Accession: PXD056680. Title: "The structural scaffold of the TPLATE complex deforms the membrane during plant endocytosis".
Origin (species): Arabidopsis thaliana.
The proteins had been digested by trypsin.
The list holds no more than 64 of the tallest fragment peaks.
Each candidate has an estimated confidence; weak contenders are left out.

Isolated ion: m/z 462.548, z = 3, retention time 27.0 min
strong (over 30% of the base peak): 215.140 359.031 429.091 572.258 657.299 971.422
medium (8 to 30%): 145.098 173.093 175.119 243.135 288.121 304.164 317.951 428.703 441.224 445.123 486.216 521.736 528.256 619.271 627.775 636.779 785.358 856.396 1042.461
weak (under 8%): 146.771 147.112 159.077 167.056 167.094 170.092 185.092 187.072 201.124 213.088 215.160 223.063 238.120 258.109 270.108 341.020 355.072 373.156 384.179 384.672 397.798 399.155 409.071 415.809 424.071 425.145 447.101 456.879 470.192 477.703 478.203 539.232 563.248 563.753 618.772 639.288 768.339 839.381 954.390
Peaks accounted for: 175.119 [y1], 304.164 [y2], 441.224 [y3], 528.256 [y4], 657.299 [y5], 785.358 [y6], 856.396 [y7], 428.703 [y7^2], 971.422 [y8], 486.216 [y8^2], 1042.461 [y9], 521.736 [y9^2], 572.258 [y10^2], 636.779 [y11^2], 243.135 [b2], 639.288 [y5-H2O], 768.339 [y6-NH3], 384.179 [y6-H2O^2], 384.672 [y6-NH3^2], 954.390 [y8-NH3], 477.703 [y8-NH3^2], 563.248 [y10-H2O^2], 627.775 [y11-H2O^2], 215.140 [a2], 456.879 [parent-NH3^3], 145.098 [internal TA-CO], 159.077 [internal AD-CO], 173.093 [internal TA], 187.072 [internal AD], 258.109 [internal QE], 270.108 [internal TAD-H2O], 288.121 [internal TAD], 563.753 [y10-H2O^2+i]
Leading candidate: IETADAQESHER (99%)
Modifications: none
Formula: C55H88N18O24
Intensity explained: 59%
Specificity: one end was not made by the enzyme
Order not fixed by the main ion series: none